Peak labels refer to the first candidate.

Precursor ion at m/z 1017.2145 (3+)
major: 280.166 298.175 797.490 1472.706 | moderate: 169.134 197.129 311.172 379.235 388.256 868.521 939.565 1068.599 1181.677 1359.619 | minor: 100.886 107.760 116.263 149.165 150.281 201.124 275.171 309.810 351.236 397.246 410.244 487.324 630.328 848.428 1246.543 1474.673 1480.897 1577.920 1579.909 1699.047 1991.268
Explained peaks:
275.171 → y2
388.256 → y3
487.324 → y4
797.490 → y7
868.521 → y8
939.565 → y9
1068.599 → y10
1181.677 → y11
1577.920 → y15
630.328 → b6
848.428 → b8
1246.543 → b12
1359.619 → b13
1472.706 → b14
169.134 → int(PV-28)
197.129 → int(PV)
201.124 → int(VT)
280.166 → int(PVT-18)
298.175 → int(PVT)
311.172 → int(PNV)
397.246 → int(PVTV)
Best candidate: IGMTQVFAEN(-17.03)GDLIPVTVIEAAPNVVLQK [70%]
Observed mass: 3048.622 Da

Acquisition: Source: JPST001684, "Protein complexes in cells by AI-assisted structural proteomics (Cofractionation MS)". The biological material was derived from Bacillus subtilis subsp. subtilis str. 168. Conditions of this sample: strain: 168. The digesting enzyme was trypsin. Measured on Q Exactive.